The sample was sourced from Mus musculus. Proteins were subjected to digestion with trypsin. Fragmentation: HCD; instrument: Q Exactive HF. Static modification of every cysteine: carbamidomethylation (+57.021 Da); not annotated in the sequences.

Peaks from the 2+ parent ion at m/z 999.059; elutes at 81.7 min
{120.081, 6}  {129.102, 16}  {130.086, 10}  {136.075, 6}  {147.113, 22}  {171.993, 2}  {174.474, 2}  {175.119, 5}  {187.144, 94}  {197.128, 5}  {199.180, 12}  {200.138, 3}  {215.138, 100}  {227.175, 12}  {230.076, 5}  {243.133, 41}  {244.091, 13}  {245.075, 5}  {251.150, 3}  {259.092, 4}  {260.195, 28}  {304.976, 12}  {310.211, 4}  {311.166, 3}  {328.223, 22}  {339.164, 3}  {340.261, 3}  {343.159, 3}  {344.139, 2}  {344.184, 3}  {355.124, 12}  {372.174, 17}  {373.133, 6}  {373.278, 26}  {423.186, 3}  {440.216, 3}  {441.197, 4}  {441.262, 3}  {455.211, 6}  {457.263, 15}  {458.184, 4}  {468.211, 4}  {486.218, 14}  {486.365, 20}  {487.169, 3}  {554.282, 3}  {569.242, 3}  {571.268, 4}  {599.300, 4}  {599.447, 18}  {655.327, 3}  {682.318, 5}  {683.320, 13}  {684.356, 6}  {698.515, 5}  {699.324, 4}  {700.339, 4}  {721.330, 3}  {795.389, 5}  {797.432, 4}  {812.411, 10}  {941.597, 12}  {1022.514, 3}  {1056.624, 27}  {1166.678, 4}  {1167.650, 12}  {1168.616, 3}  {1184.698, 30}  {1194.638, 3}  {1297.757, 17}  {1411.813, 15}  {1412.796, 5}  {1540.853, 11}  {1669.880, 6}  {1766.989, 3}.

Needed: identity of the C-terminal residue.
K = lysine.

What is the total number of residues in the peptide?
The peptide has 17 residues.

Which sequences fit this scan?
TILEENIQDQDVLLLIK
Reliability: almost certain, 99%

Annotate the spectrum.
129.102 → y1-H2O
130.086 → y1-NH3
147.113 → y1
187.144 → a2
197.128 → b2-H2O
199.180 → internal-IL-CO
215.138 → b2
227.175 → internal-IL
243.133 → internal-LE
244.091 → internal-EN
259.092 → internal-EE
260.195 → y2
310.211 → b3-H2O
328.223 → b3
340.261 → internal-LLL
343.159 → internal-QDV
355.124 → internal-EEN-H2O
372.174 → internal-LEE
373.133 → internal-EEN
373.278 → y3
457.263 → b4
458.184 → internal-DQDV
486.218 → internal-LEEN
486.365 → y4
599.447 → y5
683.320 → b6-NH3
698.515 → y6
700.339 → b6
941.597 → y8
1056.624 → y9
1166.678 → y10-H2O
1167.650 → y10-NH3
1184.698 → y10
1297.757 → y11
1411.813 → y12
1540.853 → y13
1669.880 → y14

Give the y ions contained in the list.
y1, y2, y3, y4, y5, y6, y8, y9, y10, y11, y12, y13 and y14.

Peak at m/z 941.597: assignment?
m/z 941.597: y8, the last 8 residues (QDVLLLIK), charge 1+.